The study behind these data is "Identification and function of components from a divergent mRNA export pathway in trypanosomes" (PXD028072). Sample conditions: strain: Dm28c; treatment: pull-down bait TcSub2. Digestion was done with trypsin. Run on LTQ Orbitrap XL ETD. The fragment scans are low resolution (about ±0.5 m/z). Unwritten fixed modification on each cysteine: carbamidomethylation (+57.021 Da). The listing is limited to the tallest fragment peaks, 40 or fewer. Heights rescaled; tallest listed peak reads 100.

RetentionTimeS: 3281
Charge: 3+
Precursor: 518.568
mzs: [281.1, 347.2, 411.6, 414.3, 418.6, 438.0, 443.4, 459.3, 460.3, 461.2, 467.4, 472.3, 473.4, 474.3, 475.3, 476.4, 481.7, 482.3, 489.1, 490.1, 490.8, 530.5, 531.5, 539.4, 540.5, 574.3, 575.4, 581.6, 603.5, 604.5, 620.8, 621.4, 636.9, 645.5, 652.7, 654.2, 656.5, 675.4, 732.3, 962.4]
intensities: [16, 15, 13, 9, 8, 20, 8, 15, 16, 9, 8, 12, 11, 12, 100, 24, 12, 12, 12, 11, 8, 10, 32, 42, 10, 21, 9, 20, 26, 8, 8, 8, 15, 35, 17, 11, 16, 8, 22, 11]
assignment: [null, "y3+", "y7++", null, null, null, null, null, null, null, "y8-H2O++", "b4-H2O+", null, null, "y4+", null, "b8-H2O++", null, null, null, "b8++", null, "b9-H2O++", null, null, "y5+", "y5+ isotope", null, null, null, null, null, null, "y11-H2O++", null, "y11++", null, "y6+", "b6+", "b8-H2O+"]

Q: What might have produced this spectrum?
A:
1. DMQDIEFTVQDGR (very high, 99%)

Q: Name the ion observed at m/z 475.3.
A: m/z 475.3 represents y4+, namely the last 4 residues (QDGR), charge 1+.